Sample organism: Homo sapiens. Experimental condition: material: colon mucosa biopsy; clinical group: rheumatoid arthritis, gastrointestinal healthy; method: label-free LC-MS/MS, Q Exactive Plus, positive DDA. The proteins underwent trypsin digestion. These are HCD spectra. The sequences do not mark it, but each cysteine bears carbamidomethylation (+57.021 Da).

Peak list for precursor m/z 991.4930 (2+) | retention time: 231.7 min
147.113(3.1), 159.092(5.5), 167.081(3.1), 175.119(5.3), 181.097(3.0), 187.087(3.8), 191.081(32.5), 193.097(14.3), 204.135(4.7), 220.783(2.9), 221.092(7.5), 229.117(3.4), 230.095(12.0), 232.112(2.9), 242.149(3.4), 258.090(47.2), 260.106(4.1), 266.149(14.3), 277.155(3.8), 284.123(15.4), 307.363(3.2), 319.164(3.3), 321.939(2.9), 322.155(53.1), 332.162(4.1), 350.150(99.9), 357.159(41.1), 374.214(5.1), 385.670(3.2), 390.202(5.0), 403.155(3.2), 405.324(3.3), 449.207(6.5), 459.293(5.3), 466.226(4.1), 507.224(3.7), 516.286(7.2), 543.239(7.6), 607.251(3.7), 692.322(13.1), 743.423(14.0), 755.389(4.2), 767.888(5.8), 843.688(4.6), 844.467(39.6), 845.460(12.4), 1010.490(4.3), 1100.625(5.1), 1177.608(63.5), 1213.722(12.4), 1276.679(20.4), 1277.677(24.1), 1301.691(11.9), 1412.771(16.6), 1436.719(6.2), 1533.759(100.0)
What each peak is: {"y1": 175.119, "y3": 374.214, "y5": 516.286, "y7": 743.423, "y8": 844.467, "y10": 1177.608, "y11": 1276.679, "y12": 1436.719, "y13": 1533.759, "b2": 350.150, "a2": 322.155, "internal-PC-CO": 230.095, "internal-CV-CO": 232.112, "internal-PC": 258.090, "internal-CV": 260.106, "internal-VPC": 357.159, "internal-WVPC": 543.239, "immonium W": 159.092, "y11 iso1": 1277.677}
Ranked matches:
  YWVPCVWFTNLAAQAR: 0.99
PTMs: only the fixed ones; Monoisotopic mass: 1980.9669 Da; Share of listed intensity explained: 68%; Cleavages seen: 10 of 15; Protein match: Bestrophin-4 (BEST4, Q8NFU0); Stretches of unproven order: Y1-W2, W7-F8, N10-L11, Q14-A15